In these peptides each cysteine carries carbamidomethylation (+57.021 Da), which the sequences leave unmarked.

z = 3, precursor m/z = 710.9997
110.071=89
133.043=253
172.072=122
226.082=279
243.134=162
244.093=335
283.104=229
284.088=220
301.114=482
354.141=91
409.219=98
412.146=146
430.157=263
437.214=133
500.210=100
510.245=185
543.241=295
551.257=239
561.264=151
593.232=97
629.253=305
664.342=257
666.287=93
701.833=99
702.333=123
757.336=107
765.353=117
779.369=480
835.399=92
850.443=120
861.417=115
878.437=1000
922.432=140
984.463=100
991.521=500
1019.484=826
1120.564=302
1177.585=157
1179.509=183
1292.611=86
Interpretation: [Formyl]-SQQQEPLLCPSYQSYFK - 0.55; alternatively S[Formyl]QQQEPLLCPSYQSYFK - 0.35
The fragments leave the site open.
Fragment assignments (best match):
mz,ion
133.043,imm C(cam)
226.082,b2-H2O+
244.093,b2+
354.141,b3-H2O+
500.210,b4+
510.245,y8++
629.253,b5+
835.399,y6+
922.432,y7+
1019.484,y8+
1179.509,y9+

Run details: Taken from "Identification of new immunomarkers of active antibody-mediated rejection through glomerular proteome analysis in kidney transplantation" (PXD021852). This one is from Homo sapiens. The sample: material: laser-microdissected glomeruli from FFPE kidney allograft biopsy. enzyme=trypsin. Mass spectrometer: Orbitrap Fusion Lumos.